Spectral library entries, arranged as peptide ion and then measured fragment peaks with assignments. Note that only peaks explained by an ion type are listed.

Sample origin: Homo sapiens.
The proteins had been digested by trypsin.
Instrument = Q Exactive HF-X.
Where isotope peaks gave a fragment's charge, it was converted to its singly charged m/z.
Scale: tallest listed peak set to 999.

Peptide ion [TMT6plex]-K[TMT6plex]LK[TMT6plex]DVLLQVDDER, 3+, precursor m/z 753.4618
101.0712 46 Imm-Q
102.0552 51 Imm-E
112.0872 49 Imm-R-NH3
158.0929 76 y1-NH3
175.1195 447 y1
230.1710 605 cleaved tag
286.1518 39 y2-H2O
287.1359 52 y2-NH3
304.1626 999 y2
419.1898 148 y3
874.4276 35 y7
987.5136 33 y8
1057.7729 31 b3
1086.5828 115 y9
1172.7998 520 b4
1271.8705 151 b5
1356.9604 51 a6
1384.9543 209 b6
1498.0396 152 b7
1598.1047 41 a8
1626.0963 189 b8
1840.1946 111 b10
Probability: 99%

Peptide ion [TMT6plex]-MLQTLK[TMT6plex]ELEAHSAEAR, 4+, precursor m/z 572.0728
101.0712 96 Imm-Q
102.0552 137 Imm-E
110.0716 999 Imm-H
158.0929 97 y1-NH3
159.0768 55 internal-SA
175.1195 347 y1
181.1089 58 internal-AH-CO
209.1040 95 internal-AH
225.0990 47 internal-HS
229.1302 76 y2-NH3
230.1710 701 cleaved tag
246.1568 393 y2
333.2166 50 a1
361.2116 247 b1
446.2369 172 y4
474.2960 197 b2
487.3093 98 internal-K[TMT6plex]E
533.2694 663 y5
602.3547 210 b3
652.3179 112 y6-H2O
670.3286 321 y6
703.4028 139 b4
741.3663 165 y7
816.4882 47 b5
870.4087 78 y8
1173.7449 314 b6
1274.7946 154 a7
1302.7883 595 b7
1387.8811 70 a8
1415.8748 208 b8
1516.9222 164 a9
1544.9174 566 b9
1587.9594 61 a10
1615.9551 207 b10
Probability: 99%

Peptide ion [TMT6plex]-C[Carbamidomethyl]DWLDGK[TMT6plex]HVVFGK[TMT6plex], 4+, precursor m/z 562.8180
110.0715 759 Imm-H
120.0810 69 Imm-F
159.0920 119 Imm-W
171.1496 49 internal-VV-CO
199.1445 18 internal-VV
209.1403 48 internal-HV-CO
229.1190 16 internal-LD
230.1709 587 cleaved tag
237.1352 24 internal-HV
362.2068 28 a1
376.2766 138 y1
390.2016 55 b1
415.2875 162 y2-H2O
433.2983 419 y2
505.2284 467 b2
530.3152 169 internal-DGK[TMT6plex]
552.3469 186 internal-GK[TMT6plex]H
580.3673 667 y3
643.3992 22 internal-LDGK[TMT6plex]
651.4156 22 internal-GK[TMT6plex]HV
663.3137 264 a3
673.2981 49 b3-H2O
679.4360 452 y4
691.3087 381 b3
778.5048 66 y5
804.3933 64 b4
919.4204 188 b5
1305.7054 376 a7
1315.6968 33 b7-H2O
1329.8447 34 y8
1333.7000 999 b7
1442.7644 490 a8
1444.8691 47 y9
1470.7596 395 b8
1569.8348 22 b9
Probability: 99%